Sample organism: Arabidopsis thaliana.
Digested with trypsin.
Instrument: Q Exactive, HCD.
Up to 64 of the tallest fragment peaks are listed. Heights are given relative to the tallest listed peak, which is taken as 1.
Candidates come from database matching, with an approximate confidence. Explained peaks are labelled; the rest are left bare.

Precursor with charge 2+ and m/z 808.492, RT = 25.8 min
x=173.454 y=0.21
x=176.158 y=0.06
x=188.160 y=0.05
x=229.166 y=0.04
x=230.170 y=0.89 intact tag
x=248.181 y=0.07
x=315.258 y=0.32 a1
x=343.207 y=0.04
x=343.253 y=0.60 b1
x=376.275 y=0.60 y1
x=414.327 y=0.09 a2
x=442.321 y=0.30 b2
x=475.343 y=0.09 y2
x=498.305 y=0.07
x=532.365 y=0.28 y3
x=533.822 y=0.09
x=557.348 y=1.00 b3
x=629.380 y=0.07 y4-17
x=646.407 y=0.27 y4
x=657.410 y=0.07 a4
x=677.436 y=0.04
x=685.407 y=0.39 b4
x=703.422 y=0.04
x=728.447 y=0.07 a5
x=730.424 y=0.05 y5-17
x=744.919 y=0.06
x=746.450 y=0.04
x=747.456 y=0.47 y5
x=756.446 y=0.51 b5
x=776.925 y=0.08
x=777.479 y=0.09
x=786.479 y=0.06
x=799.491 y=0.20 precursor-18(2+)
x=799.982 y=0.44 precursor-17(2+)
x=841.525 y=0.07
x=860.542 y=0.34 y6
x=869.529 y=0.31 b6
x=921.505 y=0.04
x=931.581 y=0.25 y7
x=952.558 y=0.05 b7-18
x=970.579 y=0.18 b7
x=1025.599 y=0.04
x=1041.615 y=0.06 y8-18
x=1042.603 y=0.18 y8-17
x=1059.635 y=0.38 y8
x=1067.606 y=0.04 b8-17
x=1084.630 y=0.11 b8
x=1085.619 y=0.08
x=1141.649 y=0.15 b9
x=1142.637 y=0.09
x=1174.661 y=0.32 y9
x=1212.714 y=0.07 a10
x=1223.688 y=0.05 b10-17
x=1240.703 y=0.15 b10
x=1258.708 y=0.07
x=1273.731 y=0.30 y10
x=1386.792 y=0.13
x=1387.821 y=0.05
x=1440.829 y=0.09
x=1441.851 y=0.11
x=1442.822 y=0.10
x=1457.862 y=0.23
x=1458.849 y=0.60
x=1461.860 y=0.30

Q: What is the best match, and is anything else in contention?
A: (tmt)-LVDQALTNGVK(tmt) [0.99]

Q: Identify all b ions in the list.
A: b1, b2, b3, b4, b5, b6, b7, b8, b9 and b10.

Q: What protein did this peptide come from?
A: CBBY-like protein (CBBY, Q94K71), residues 183 to 193 (other genes whose proteins hold it: 4).

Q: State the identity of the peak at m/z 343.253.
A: m/z 343.253 is b1: the first residue (L), charge 1+.

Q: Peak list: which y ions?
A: y1, y2, y3, y4, y5, y6, y7, y8, y9 and y10.